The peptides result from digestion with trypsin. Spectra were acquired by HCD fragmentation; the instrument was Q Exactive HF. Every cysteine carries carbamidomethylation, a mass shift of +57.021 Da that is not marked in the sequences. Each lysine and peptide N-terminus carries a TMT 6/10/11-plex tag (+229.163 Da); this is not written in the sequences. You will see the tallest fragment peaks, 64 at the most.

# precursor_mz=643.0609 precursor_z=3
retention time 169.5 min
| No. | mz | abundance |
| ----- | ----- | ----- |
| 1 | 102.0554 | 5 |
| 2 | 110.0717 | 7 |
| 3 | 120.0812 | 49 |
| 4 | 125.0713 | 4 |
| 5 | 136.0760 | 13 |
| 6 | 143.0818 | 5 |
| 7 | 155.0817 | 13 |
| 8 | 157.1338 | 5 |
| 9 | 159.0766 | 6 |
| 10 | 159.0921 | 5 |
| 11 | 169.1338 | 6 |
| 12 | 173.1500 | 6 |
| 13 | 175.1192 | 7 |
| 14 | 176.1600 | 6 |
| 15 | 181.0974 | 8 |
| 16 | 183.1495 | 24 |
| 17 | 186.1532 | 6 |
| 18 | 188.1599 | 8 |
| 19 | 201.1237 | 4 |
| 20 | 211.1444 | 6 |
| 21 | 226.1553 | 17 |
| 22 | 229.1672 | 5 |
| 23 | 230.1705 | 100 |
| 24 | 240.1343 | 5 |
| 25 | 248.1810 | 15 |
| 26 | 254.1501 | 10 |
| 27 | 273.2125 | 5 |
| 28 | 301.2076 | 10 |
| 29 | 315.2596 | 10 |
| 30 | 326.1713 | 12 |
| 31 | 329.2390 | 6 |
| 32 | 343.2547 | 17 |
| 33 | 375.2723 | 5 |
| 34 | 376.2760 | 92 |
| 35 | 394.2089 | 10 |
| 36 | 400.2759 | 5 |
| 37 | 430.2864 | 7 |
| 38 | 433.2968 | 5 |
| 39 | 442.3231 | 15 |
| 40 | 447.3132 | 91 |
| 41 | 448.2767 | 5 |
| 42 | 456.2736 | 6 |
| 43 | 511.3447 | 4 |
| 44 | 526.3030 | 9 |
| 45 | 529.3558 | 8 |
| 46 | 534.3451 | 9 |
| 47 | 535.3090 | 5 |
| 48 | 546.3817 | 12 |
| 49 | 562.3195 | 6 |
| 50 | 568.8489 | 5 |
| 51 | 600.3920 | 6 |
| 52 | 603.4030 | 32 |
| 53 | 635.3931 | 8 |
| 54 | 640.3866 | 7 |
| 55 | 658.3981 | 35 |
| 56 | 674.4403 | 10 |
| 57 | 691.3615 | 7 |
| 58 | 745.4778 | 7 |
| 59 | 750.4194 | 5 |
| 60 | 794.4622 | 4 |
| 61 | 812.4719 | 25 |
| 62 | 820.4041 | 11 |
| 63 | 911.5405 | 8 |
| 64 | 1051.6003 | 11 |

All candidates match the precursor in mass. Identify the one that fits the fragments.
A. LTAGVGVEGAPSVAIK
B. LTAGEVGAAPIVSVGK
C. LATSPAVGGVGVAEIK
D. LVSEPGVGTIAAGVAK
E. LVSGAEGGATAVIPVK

D, that is, LVSEPGVGTIAAGVAK.

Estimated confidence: very strong, 99%
Matched peaks: tag ion = 230.1705 | y1 = 376.2760 | y2 = 447.3132 | b4 = 658.3981 | y4 = 603.4030 | b6 = 812.4719 | b1 = 343.2547 | b2 = 442.3231 | internal PG = 155.0817 | y3 = 546.3817 | b9-H2O = 1051.6003 | a1 = 315.2596 | internal PGV = 254.1501 | y5 = 674.4403 | b7 = 911.5405 | y12++ = 635.3931 | b3 = 529.3558 | b4-H2O = 640.3866 | y2-NH3 = 430.2864 | y6 = 745.4778 | internal GT = 159.0766 | internal AA = 143.0818 | imm. E = 102.0554 | b6-H2O = 794.4622 | b3-H2O = 511.3447